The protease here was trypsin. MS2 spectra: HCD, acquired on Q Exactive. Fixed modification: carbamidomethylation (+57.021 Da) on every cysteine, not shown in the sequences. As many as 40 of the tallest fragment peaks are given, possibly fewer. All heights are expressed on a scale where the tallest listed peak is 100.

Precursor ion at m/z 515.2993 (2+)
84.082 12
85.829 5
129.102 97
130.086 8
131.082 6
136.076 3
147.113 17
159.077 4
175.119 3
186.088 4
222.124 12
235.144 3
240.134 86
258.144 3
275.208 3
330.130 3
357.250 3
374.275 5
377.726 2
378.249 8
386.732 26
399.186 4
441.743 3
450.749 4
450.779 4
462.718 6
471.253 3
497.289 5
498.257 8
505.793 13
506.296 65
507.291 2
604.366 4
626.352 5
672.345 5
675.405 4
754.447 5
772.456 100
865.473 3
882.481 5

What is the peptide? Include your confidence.
1. EKPATEVKK [99%]

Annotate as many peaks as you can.
84.082 (imm(K-17)), 129.102 (y1-18), 130.086 (y1-17), 147.113 (y1), 240.134 (b2-18), 258.144 (b2), 275.208 (y2), 357.250 (y3-17), 374.275 (y3), 377.726 (y7-18^2), 386.732 (y7^2), 399.186 (int(PATE)), 450.779 (y8^2), 498.257 (int(PATEV)), 506.296 (precursor-18^2), 604.366 (y5), 626.352 (int(PATEVK)), 675.405 (y6), 754.447 (y7-18), 772.456 (y7), 865.473 (b8-18)